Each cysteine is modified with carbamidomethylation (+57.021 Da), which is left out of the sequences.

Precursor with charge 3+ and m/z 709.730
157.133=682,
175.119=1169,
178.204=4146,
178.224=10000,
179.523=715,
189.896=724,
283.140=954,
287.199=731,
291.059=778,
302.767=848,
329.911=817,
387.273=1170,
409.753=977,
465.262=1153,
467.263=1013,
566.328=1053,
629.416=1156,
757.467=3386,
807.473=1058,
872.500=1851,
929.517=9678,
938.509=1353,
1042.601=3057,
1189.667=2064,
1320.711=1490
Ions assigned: 175.119 [y1+]; 387.273 [y3+]; 629.416 [y4+]; 757.467 [y6+]; 872.500 [y7+]; 929.517 [y8+]; 465.262 [y8++]; 1042.601 [y9+]; 1189.667 [y10+]; 1320.711 [y11+]; 467.263 [b5+]; 807.473 [b8+]; 938.509 [b9+]; 157.133 [a2+]; 283.140 [int GPQ]; 566.328 [int PQLVQ]
Ranked matches: {"LAGPQLVQMFIGDGAK[+114.0429]LVR": "99%"}
PTMs: a diglycine remnant of ubiquitin on K16
Calculated mass: 2126.1670 Da
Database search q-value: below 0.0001
Taxon: Homo sapiens

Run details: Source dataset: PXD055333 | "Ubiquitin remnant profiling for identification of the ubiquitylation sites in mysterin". The sample under study is from Homo sapiens. Experimental condition: strain: HEK293T; material: cells; genotype: mysterin ATPase mutant (K2426A/K2775A) overexpression; extract: K-ε-GG ubiquitin remnant peptide enrichment. Enzyme: trypsin. Acquisition: HCD on Orbitrap Fusion Lumos.